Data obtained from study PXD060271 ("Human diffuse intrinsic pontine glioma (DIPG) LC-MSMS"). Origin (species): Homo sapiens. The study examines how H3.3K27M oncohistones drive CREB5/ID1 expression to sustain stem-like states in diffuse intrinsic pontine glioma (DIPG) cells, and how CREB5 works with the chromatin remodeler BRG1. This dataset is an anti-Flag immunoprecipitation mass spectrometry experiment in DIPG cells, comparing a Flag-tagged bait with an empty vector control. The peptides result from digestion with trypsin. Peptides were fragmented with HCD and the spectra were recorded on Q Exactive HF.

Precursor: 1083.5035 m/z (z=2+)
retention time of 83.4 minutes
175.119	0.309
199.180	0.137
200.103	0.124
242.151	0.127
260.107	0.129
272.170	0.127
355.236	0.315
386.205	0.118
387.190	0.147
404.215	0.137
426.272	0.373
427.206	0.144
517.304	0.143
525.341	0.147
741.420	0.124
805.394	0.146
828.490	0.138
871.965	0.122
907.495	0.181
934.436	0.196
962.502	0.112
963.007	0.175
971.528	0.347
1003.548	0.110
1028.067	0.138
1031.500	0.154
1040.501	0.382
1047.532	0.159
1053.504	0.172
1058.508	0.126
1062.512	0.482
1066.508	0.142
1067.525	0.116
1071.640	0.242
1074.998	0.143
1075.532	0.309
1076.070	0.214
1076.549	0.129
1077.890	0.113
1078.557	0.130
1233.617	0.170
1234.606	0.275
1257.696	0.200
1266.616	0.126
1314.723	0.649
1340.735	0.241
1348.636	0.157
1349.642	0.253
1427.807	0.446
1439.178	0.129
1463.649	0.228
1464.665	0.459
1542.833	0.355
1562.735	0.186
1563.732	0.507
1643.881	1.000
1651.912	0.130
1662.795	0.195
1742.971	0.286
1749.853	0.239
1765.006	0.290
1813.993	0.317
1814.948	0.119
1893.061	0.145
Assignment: SAMQSVVDDWIESYKHDR
Estimated probability: 90%
Formula: C93H140N26O32S
Monoisotopic mass: 2164.9848 Da
Precursor error: +3.5 ppm
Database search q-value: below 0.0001
Protein match: Cohesin subunit SA-2 (STAG2, Q8N3U4)
Species: Homo sapiens
Neutral mass: 2164.992 Da
Order not fixed by the main ion series: S1-V6, S13-K15, H16-D17
Peak identities: 175.119 [y1], 427.206 [y3], 805.394 [y6], 934.436 [y7], 1047.532 [y8], 1074.998 [precursor-NH3^2], 1233.617 [y9], 1348.636 [y10], 1349.642 [y10 M+1], 1463.649 [y11], 1562.735 [y12]